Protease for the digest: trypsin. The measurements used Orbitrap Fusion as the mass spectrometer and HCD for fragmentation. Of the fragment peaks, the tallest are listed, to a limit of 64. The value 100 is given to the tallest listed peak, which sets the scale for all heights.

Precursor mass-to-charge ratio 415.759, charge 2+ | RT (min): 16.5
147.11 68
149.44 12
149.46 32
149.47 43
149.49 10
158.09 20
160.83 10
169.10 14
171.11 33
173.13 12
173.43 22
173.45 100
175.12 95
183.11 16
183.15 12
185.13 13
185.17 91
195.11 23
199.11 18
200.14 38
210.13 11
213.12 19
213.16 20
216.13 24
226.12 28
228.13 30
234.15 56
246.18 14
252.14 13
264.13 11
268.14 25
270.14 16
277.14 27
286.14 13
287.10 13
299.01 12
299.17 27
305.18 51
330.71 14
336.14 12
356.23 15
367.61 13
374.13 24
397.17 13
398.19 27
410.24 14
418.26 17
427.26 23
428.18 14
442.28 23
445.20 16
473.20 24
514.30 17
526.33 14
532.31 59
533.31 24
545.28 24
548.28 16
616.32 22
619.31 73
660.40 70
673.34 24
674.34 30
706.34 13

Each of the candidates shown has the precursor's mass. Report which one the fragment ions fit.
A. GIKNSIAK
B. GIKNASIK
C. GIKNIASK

(C)

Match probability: 99%
Identified fragments: y1 (147.11); b2 (171.11); y2-H2O (216.13); y2 (234.15); internal-NIA (299.17); y3 (305.18); internal-IKN (356.23); y4 (418.26); internal-KNIA (427.26); y5-H2O (514.30); b5 (526.33); y5 (532.31); y6 (660.40)